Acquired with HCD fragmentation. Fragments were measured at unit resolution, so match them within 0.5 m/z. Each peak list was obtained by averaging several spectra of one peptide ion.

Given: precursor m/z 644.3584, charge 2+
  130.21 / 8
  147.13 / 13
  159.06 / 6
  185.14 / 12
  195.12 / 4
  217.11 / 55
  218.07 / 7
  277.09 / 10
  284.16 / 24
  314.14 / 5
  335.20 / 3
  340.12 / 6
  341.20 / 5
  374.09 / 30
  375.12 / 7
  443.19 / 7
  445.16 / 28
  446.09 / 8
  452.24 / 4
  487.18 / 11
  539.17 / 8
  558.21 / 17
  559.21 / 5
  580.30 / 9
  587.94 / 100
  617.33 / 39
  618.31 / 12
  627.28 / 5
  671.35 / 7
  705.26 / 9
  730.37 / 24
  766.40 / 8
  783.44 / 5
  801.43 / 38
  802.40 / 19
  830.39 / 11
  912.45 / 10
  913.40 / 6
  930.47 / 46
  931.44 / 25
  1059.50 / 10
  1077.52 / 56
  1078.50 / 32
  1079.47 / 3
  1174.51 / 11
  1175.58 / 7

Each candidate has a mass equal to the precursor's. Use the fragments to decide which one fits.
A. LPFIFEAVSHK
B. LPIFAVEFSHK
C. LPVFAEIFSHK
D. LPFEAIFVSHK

Selected: D, LPFEAIFVSHK.

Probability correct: 99%
What each peak is: y1 147.13, y2 284.16, y5 617.33, y6 730.37, y7 801.43, y8 930.47, y9 1077.52, y9^2 539.17, y10 1174.51, y10^2 587.94, b4 487.18, b5 558.21, b6 671.35, y4-H2O 452.24, y7-H2O 783.44, y8-H2O 912.45, y9-H2O 1059.50, b3-H2O 340.12, b5 iso1 559.21, y5 iso1 618.31, y7 iso1 802.40, y8 iso1 931.44, y9 iso1 1078.50, y10 iso1 1175.58